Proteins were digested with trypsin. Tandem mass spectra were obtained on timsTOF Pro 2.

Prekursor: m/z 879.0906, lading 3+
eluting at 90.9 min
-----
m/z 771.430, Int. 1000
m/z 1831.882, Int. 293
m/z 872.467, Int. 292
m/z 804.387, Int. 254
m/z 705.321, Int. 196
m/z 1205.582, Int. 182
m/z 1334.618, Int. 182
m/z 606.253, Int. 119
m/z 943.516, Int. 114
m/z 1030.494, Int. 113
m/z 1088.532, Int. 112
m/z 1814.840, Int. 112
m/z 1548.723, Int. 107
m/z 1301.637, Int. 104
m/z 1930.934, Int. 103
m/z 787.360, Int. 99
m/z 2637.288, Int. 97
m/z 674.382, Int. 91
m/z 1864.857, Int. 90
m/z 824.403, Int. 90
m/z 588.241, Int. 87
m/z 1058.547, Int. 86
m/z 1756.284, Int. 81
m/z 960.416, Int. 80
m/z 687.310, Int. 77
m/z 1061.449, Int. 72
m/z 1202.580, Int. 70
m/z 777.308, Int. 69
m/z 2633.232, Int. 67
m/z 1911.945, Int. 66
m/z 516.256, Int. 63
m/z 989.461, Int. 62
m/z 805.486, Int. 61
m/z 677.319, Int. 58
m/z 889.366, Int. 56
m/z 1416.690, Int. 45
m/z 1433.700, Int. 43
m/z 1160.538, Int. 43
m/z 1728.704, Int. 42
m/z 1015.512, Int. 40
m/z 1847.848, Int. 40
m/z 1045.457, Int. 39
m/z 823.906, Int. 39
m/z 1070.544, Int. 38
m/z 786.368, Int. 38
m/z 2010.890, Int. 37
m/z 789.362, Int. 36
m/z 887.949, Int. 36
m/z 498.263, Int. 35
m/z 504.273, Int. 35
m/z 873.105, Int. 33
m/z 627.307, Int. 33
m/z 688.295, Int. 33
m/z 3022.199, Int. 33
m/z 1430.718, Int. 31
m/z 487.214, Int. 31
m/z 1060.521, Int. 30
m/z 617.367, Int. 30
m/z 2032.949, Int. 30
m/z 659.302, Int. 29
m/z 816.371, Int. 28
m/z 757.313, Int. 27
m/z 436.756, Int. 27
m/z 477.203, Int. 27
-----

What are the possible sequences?
EFSNQVVGQVNVEM[+15.9949]DATPGIDLTR
Posterior probability: 0.99

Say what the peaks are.
y7 at 771.430 | y17 at 1831.882 | y8 at 872.467 | b7 at 804.387 | b6 at 705.321 | y11 at 1205.582 | y12 at 1334.618 | b5 at 606.253 | y9 at 943.516 | b10 at 1088.532 | y17-NH3 at 1814.840 | b12 at 1301.637 | y18 at 1930.934 | b7-NH3 at 787.360 | y6 at 674.382 | b17 at 1864.857 | b5-H2O at 588.241 | y10 at 1058.547 | b6-H2O at 687.310 | b11 at 1202.580 | b9 at 989.461 | y13-NH3 at 1416.690 | y13 at 1433.700 | y19++ at 1015.512 | b17-NH3 at 1847.848 | y15++ at 823.906 | b10-H2O at 1070.544 | b7-H2O at 786.368 | y16++ at 887.949 | y4 at 504.273 | p-H2O+++ at 873.105 | b6-NH3 at 688.295 | b13 at 1430.718 | y5 at 617.367 | y12-NH3++ at 659.302

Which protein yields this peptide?
Keratin, type I cytoskeletal 13 (KRT13, P13646), residues 249 to 272.